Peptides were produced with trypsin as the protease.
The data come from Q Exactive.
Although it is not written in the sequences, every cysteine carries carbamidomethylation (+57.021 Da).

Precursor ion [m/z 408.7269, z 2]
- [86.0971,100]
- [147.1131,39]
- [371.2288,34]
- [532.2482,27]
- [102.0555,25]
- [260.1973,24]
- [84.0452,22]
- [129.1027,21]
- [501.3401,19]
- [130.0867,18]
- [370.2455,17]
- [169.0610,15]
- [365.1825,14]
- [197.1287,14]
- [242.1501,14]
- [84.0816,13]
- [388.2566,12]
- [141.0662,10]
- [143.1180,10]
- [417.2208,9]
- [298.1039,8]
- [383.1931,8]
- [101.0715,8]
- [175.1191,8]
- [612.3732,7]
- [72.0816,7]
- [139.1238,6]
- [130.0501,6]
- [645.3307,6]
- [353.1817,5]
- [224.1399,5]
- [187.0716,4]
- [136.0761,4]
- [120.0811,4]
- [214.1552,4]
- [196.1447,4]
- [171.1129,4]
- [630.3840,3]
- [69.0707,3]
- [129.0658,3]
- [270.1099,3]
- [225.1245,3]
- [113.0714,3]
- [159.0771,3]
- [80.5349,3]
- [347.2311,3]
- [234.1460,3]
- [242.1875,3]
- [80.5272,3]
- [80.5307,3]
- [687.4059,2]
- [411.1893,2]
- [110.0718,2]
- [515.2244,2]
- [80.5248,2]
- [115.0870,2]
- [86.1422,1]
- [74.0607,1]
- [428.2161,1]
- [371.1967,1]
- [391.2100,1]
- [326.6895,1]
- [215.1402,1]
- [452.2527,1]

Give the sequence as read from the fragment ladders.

Precursor at m/z 408.7269 and 2+, hence neutral mass 815.439 Da.

y ions read from the C-terminal end; the starting point is water plus a proton (19.018):
y1 147.1131: +128.0953 = K
y2 260.1973: +113.0842 = L/I
y3 388.2566: +128.0593 = Q
y4 501.3401: +113.0835 = L/I
y5 630.3840: +129.0439 = E
y6 687.4059: +57.0219 = G
What is left from the last y ion to MH+: 129.04 = E

Matched to EGEIQIK, 815.439 Da calc. Note that the steps do not separate L from I.

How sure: very strong
Peak annotations: 147.11 [y1 +K]; 260.20 [y2 +I]; 388.26 [y3 +Q]; 501.34 [y4 +I]; 630.38 [y5 +E]; 687.41 [y6 +G]; 187.07 [b2 +EG]; 129.10 [y1-H2O]; 130.09 [y1-NH3]; 242.19 [y2-H2O]; 370.25 [y3-H2O]; 371.23 [y3-NH3]; 612.37 [y5-H2O]; 169.06 [b2-H2O]; 298.10 [b3-H2O]; 411.19 [b4-H2O]; 102.06 [a1]; 159.08 [a2]; 214.16 [int(IQ-CO)]; 242.15 [int(IQ)]; 428.22 [int(GEIQ)]; 84.05 [immonium E-H2O]; 84.08 [immonium K-NH3]; 86.10 [immonium L/I]; 101.07 [immonium Q]